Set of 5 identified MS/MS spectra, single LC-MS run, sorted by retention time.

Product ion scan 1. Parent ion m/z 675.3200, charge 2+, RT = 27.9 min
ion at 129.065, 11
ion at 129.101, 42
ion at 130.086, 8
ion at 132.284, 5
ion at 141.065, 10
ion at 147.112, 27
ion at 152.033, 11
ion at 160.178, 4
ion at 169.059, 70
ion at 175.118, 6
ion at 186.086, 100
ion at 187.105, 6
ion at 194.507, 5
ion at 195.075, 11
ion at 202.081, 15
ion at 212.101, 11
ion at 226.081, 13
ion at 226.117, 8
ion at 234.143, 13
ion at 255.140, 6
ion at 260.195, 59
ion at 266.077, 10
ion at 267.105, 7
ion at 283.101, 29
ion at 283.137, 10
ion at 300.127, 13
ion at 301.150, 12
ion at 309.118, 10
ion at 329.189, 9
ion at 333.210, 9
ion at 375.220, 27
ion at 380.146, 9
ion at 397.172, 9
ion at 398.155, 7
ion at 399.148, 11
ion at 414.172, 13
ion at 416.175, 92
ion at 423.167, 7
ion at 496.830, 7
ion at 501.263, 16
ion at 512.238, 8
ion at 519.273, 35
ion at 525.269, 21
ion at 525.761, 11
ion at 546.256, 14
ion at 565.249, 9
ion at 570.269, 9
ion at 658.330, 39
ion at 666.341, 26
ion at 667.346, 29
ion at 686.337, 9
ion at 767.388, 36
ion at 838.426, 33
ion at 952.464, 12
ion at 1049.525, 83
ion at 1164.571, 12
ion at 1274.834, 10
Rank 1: GQNPNATFGEVSK as its M+1 isotope, highly likely, 90%
Modified residues: none
Fragment annotation:
147.11  y1
234.14  y2
333.21  y3
519.27  y5
666.34  y6
767.39  y7
838.43  y8
952.46  y9
1049.53  y10
186.09  b2
300.13  b3
129.10  y1-H2O
130.09  y1-NH3
501.26  y5-H2O
169.06  b2-NH3
283.10  b3-NH3
187.11  VS internal
212.10  NP internal
283.14  PNA internal
667.35  y6+i

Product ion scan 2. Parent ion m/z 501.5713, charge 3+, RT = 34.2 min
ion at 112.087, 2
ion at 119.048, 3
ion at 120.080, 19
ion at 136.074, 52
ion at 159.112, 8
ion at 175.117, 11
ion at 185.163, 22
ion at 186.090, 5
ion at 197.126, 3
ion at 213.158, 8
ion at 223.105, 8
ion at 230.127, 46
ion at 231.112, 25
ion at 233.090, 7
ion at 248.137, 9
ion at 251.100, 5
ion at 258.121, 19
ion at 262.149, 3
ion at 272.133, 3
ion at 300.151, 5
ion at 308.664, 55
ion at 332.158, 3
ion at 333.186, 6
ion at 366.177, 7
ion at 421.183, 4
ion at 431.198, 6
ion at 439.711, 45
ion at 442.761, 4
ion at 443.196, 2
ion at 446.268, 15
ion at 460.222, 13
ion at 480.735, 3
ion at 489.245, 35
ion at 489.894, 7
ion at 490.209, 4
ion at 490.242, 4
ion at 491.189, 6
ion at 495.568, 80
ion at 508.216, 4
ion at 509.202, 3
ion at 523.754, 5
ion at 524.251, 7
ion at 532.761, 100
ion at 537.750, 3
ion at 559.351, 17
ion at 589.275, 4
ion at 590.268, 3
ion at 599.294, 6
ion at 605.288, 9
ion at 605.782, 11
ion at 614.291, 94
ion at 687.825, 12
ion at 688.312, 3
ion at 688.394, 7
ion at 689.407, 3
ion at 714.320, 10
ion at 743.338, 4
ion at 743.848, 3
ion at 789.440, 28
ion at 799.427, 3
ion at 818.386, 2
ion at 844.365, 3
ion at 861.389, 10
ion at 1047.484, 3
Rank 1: QFYSVFDRGNNR, almost certain, 99%
Modified residues: none | From protein: Cathepsin E (CTSE, P14091) | Location: 377-388 | Species: Homo sapiens
Fragment annotation:
175.12  y1
460.22  y4
308.66  y5²⁺
366.18  y6²⁺
439.71  y7²⁺
489.25  y8²⁺
532.76  y9²⁺
614.29  y10²⁺
687.83  y11²⁺
272.13  y2-NH3
443.20  y4-NH3
599.29  y5-NH3
300.15  y5-NH3²⁺
714.32  y6-NH3
861.39  y7-NH3
431.20  y7-NH3²⁺
480.74  y8-NH3²⁺
1047.48  y9-NH3
523.75  y9-H2O²⁺
524.25  y9-NH3²⁺
605.29  y10-H2O²⁺
605.78  y10-NH3²⁺
258.12  b2-H2O
421.18  b3-H2O
508.22  b4-H2O
509.20  b4-NH3
248.14  a2
495.57  precursor-H2O³⁺
223.11  YS-CO internal
233.09  YS-H2O internal
251.10  YS internal
112.09  immonium R-NH3
120.08  immonium F
136.07  immonium Y

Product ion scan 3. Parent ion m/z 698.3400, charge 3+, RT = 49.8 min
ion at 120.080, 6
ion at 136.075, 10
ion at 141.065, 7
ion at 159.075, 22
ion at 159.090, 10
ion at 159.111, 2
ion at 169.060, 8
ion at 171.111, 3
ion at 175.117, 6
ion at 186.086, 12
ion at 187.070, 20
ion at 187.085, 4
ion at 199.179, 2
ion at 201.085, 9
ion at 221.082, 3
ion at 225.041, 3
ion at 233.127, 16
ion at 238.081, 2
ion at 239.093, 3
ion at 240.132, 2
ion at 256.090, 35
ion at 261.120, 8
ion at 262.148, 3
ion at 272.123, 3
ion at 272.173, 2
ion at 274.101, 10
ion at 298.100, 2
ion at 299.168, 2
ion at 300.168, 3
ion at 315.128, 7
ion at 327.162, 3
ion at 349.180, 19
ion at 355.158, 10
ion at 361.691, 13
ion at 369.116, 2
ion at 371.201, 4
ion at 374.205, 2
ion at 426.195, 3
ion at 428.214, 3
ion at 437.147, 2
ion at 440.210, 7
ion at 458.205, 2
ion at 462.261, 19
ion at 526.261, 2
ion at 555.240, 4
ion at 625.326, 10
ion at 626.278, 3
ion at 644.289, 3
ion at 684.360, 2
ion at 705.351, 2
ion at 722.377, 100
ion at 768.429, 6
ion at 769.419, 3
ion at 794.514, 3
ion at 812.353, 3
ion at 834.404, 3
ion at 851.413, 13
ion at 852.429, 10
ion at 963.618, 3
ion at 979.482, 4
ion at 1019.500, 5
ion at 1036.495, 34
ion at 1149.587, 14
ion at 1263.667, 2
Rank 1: DASVAEAWLLGQEPYLSSR as its M+1 isotope, highly likely, 90%
Modified residues: none | From protein: Spectrin beta chain, non-erythrocytic 1 (SPTBN1, Q01082) | Location: 2025-2043 | Species: Homo sapiens
Fragment annotation:
175.12  y1
262.15  y2
349.18  y3
462.26  y4
625.33  y5
722.38  y6
361.69  y6²⁺
851.41  y7
979.48  y8
1036.50  y9
1149.59  y10
187.07  b2
274.10  b3
644.29  b7
705.35  y6-NH3
834.40  y7-NH3
169.06  b2-H2O
256.09  b3-H2O
355.16  b4-H2O
426.20  b5-H2O
555.24  b6-H2O
626.28  b7-H2O
812.35  b8-H2O
159.08  a2
171.11  VA internal
186.09  GQ internal
201.09  AE internal
233.13  PY-CO internal
261.12  PY internal
272.12  AEA internal
272.17  WL-CO internal
299.17  LGQ internal
300.17  WL internal
315.13  GQE internal
374.21  PYL internal
136.08  immonium Y
159.09  immonium W

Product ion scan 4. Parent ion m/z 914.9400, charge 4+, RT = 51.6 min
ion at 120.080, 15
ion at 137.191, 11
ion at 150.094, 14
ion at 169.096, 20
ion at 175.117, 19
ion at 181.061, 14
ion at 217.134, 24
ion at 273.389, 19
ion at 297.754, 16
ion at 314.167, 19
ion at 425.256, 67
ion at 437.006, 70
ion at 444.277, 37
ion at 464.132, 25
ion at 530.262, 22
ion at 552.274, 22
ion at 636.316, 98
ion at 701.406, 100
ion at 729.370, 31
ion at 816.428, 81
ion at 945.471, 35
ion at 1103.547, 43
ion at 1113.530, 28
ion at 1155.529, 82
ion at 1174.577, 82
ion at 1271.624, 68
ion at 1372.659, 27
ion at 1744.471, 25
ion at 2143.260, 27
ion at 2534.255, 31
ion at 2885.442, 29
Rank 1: (+43.01)-SAIQNLHSFDPFADASKGDDLLPAGTEDYIHIR, highly likely, 90%
Modified residues: carbamylation on the N-terminus | From protein: Eukaryotic translation initiation factor 1 (EIF1, P41567) | Location: 2-34 | Species: Homo sapiens
Fragment annotation:
175.12  y1
425.26  y3
701.41  y5
816.43  y6
945.47  y7
1103.55  y9
552.27  y9²⁺
1174.58  y10
1271.62  y11
636.32  y11²⁺
169.10  PA internal
120.08  immonium F

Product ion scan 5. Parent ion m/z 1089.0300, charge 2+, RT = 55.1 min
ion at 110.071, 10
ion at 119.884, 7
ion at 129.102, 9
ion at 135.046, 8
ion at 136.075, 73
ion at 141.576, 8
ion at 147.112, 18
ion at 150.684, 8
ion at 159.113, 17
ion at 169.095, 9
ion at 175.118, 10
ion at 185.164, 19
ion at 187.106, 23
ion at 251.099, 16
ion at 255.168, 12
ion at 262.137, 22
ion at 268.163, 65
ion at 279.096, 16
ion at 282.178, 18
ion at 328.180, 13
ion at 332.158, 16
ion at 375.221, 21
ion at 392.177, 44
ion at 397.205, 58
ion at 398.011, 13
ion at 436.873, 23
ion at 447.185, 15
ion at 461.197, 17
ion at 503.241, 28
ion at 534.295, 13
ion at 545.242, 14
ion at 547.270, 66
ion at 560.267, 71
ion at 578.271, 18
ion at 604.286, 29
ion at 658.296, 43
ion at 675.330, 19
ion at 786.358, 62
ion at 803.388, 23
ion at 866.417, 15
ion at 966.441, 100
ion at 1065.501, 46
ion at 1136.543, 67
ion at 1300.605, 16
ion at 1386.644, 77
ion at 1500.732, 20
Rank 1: VSVLDYLSYAVYQQGDLDK as its M+1 isotope, highly likely, 90%
Modified residues: none | From protein: Prolyl 4-hydroxylase subunit alpha-1 (P4HA1, P13674) | Location: 205-223 | Species: Homo sapiens
Fragment annotation:
147.11  y1
262.14  y2
375.22  y3
547.27  y5
675.33  y6
803.39  y7
966.44  y8
1065.50  y9
1136.54  y10
1386.64  y12
187.11  b2
129.10  y1-H2O
658.30  y6-NH3
786.36  y7-NH3
560.27  y10-NH3²⁺
169.10  b2-H2O
268.16  b3-H2O
159.11  a2
251.10  SY internal
279.10  DY internal
392.18  LDY internal
136.08  immonium Y

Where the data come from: Sample species: Homo sapiens. enzyme=trypsin. Fragmentation: HCD.